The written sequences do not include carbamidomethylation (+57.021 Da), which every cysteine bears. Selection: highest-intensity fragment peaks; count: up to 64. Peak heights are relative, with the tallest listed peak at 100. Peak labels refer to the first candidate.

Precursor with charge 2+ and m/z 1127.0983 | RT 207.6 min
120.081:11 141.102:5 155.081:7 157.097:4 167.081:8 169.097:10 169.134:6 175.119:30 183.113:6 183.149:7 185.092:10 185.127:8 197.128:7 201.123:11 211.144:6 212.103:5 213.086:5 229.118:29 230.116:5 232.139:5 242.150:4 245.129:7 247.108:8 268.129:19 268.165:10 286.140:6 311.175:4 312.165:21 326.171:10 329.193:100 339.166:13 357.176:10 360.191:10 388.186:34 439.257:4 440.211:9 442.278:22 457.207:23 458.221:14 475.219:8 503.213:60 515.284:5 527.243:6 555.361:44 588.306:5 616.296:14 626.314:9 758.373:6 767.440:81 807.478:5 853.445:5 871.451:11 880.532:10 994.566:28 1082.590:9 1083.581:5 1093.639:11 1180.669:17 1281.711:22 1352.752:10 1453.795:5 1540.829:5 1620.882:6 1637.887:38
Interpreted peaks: {"y1": 175.12, "y2": 232.14, "y3": 329.19, "y4": 442.28, "y5": 555.36, "y7": 767.44, "y8": 880.53, "y9": 994.57, "y10": 1093.64, "y11": 1180.67, "y12": 1281.71, "y13": 1352.75, "y14": 1453.80, "y15": 1540.83, "y16": 1637.89, "b3": 388.19, "b4": 503.21, "b5": 616.30, "y3-17": 312.17, "a2": 247.11, "a3": 360.19, "a4": 475.22, "a5": 588.31, "internal PG": 155.08, "internal PS-28": 157.10, "internal PS-18": 167.08, "internal LP-28": 183.15, "internal PS": 185.09, "internal LD-28": 201.12, "internal LP": 211.14, "internal PD": 213.09, "internal LD": 229.12, "internal PST-18": 268.13, "internal LPG": 268.17, "internal PST": 286.14, "internal DLP": 326.17, "internal PSTA": 357.18, "internal LDLP": 439.26, "internal NIPD": 440.21, "internal PSTAT": 458.22}
Candidates:
  (pyro)-QYLDLPSTATSVNIPDLLPGR	99%
Chemical formula: C101H161N25O33
Calculated mass: 2252.1689 Da
Error: +5.8 ppm
Bond coverage: 17 of 20
Organism: Homo sapiens

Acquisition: Derived from Homo sapiens. The sample: material: breast tumour tissue (FFPE) spiked with super-SILAC mix. Fragment ions were generated by HCD.